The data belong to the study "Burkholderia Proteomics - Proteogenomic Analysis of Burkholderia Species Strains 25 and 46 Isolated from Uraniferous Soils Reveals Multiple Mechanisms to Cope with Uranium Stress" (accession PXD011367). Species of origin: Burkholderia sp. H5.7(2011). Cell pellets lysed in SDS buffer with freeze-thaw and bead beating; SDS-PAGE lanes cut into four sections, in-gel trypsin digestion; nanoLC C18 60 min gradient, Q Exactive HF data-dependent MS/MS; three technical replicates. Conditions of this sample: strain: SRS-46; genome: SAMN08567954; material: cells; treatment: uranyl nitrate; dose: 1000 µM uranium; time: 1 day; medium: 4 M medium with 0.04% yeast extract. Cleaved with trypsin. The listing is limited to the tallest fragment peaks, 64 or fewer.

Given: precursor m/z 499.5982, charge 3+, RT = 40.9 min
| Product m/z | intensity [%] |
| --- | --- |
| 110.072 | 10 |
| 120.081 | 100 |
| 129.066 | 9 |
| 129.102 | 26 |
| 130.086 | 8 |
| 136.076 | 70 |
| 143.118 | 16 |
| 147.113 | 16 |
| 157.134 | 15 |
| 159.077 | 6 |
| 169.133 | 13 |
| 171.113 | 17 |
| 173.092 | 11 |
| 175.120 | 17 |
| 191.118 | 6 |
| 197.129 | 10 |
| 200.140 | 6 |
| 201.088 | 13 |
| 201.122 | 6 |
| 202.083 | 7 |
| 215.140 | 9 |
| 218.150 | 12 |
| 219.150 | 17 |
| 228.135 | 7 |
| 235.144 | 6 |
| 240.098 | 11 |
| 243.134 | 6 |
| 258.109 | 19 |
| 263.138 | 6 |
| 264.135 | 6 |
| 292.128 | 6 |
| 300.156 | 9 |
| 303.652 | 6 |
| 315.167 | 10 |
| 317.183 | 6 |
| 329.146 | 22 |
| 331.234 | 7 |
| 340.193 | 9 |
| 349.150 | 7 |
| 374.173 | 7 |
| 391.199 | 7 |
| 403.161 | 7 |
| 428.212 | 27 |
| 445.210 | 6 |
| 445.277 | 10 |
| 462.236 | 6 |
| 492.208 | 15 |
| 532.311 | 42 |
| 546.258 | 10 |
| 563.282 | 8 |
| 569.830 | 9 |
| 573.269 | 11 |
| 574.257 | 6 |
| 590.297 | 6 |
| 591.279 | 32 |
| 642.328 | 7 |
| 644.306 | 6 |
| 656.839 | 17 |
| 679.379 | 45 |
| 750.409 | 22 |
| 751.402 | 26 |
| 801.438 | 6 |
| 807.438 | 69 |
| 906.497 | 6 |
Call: VAEQYVGAFSNLAK
ID confidence: 0.99
Chemical formula: C68H105N17O21 | Calculated mass: 1495.7671 Da | Precursor error: +3.8 ppm | Cleavages seen: 12 of 13 | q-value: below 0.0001 | Order taken from the database: V1-A2
Labelled peaks:
imm. F 120.08
imm. Y 136.08
y8+ 807.44
y6+ 679.38
y5+ 532.31
b5+ 591.28
b4+ 428.21
y1-H2O+ 129.10
AEQ internal 329.15
y7+ 750.41
EQ internal 258.11
b2+ 171.11
y1+ 147.11
a2+ 143.12
AEQY internal 492.21
AE internal 201.09
y2+ 218.15
b5-H2O+ 573.27
AE-CO internal 173.09
EQ-H2O internal 240.10
y4+ 445.28
SNL internal 315.17
y6++ 340.19
b3+ 300.16
GA internal 129.07
a5+ 563.28
y1-NH3+ 130.09
FSN internal 349.15
QYV internal 391.20
SN internal 202.08
NL internal 228.14
y3+ 331.23
QY internal 292.13
y9+ 906.50
y2-NH3+ 201.12
QY-CO internal 264.14
YV internal 263.14
b5-NH3+ 574.26
y2-H2O+ 200.14
YV-CO internal 235.14
FSNL internal 462.24